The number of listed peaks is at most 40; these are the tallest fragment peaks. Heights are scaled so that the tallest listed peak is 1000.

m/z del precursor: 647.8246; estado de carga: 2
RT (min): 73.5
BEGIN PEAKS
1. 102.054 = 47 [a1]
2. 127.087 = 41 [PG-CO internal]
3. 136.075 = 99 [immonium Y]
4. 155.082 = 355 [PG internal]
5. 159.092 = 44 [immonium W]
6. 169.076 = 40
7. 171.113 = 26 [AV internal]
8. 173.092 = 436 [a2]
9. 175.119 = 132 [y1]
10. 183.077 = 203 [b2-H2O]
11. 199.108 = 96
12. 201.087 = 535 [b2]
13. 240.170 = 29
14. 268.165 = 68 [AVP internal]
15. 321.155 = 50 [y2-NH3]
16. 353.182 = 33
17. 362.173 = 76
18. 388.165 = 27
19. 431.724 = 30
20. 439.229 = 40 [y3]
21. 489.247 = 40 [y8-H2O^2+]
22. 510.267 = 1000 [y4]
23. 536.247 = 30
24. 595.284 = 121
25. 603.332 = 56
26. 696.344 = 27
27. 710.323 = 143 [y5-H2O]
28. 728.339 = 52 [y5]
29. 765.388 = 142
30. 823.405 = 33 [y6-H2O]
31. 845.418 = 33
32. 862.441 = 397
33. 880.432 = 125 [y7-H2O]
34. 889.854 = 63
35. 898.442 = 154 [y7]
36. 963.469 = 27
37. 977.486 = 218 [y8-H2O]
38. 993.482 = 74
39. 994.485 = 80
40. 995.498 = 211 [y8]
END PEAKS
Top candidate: EAVPGLW(+31.99)ATYR (0.90)
Chemical formula: C59H87N15O18
Mass error: -0.5 ppm
Share of listed intensity explained: 75%
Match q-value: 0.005
Species: Haloferax volcanii
Precursor neutral mass: 1293.635 Da
Order taken from the database: E1-A2, G5-L6, T9-Y10

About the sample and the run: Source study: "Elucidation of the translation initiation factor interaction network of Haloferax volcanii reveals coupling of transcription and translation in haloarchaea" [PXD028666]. Sample origin: Haloferax volcanii. Protease: trypsin. The peptide ions were fragmented by HCD; the mass spectrometer was LTQ Orbitrap Velos.